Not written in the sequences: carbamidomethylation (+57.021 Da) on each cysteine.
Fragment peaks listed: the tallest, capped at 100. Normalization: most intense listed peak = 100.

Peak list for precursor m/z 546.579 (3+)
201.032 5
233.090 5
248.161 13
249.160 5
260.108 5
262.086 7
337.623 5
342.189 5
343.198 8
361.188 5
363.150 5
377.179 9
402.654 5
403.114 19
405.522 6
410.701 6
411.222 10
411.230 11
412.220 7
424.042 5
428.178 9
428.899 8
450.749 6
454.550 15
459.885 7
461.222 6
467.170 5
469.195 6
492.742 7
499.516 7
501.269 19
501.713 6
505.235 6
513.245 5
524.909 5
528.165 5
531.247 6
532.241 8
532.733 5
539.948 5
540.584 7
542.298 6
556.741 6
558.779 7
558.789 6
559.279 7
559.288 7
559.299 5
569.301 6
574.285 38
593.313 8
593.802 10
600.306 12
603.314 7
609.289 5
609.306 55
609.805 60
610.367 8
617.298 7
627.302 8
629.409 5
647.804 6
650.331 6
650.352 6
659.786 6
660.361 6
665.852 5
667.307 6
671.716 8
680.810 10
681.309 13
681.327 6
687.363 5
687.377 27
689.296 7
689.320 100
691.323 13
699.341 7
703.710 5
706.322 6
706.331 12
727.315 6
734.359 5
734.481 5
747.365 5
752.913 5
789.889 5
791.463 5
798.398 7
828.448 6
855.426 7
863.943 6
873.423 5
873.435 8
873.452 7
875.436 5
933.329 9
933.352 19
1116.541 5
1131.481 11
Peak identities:
m/z 248.161: y2+ +TK
m/z 411.222: y3+ +Y
m/z 574.285: y4+ +Y
m/z 687.377: y5+ +L
m/z 873.435: y7+ +GE
m/z 501.269: y8++ +K
m/z 1116.541: y9+ +D
m/z 558.779: y9++
m/z 609.306: y10++ +T
m/z 689.320: y11++ +C
m/z 459.885: y11+++
m/z 532.733: b9++
m/z 798.398: y6-H2O+
m/z 855.426: y7-H2O+
m/z 600.306: y10-H2O++
m/z 680.810: y11-NH3++
m/z 403.114: b3-H2O+
m/z 402.654: b7-H2O++
m/z 933.352: b8-H2O+
m/z 467.170: b8-H2O++
m/z 540.584: prec-H2O+++
m/z 428.178: int(YYT)
m/z 559.279: y9++ 13C
m/z 609.805: y10++ 13C
m/z 681.309: y11-NH3++ 13C
Rank 1: EMCTDKGELYYTK - confident, 99%
PTMs: only the fixed ones
Chemical formula: C70H108N16O25S2
Calculated mass: 1636.7113 Da
Backbone bonds with an ion: 9 of 12
From protein: Elongation factor 2 (NEF87_001175, A0ABY6HN09)
Location: 481-493
Organism: Candidatus Lokiarchaeum
Precursor neutral mass: 1636.715 Da
Residues the ladder does not order: E1-M2, G7-E8, T12-K13

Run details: This sample is of Candidatus Lokiarchaeum ossiferum origin. Conditions of this sample: material: formaldehyde-crosslinked cell lysate; treatment: IgG beads (control); extract: immunoprecipitation, on-bead digest. The digesting enzyme was trypsin. Spectra were acquired on timsTOF HT.